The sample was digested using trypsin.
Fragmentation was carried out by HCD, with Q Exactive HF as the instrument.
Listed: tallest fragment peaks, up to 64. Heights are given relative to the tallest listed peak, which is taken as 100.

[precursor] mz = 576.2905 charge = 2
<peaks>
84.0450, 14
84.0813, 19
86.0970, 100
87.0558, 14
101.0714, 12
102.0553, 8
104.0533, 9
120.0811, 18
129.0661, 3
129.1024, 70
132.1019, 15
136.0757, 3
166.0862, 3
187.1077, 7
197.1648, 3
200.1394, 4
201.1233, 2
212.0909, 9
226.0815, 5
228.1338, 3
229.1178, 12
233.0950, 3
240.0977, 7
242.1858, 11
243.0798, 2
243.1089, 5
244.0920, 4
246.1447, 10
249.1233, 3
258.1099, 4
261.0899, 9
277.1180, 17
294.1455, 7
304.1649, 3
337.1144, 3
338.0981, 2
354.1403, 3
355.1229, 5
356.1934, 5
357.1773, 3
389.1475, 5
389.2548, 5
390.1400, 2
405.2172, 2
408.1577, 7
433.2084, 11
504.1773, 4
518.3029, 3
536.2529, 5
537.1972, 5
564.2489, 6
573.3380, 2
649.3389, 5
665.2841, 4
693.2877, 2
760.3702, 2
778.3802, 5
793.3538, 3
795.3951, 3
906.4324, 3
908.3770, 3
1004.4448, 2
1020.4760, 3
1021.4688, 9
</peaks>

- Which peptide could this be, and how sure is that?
  IKFEMEQNL
Probability: 0.99
Runners-up: -

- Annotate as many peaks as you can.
  84.05 → immonium E-H2O
84.08 → immonium K-NH3
86.10 → immonium L/I
87.06 → immonium N
101.07 → immonium Q
102.06 → immonium E
104.05 → immonium M
120.08 → immonium F
132.10 → y1
228.13 → y2-H2O
229.12 → y2-NH3
242.19 → b2
246.14 → y2
356.19 → y3-H2O
357.18 → y3-NH3
389.15 → int. MEQ
389.25 → b3
408.16 → int. FEM
518.30 → b4
536.25 → int. KFEM
537.20 → int. FEME
649.34 → b5
760.37 → b6-H2O
778.38 → b6
906.43 → b7
1020.48 → b8
1021.47 → y8-NH3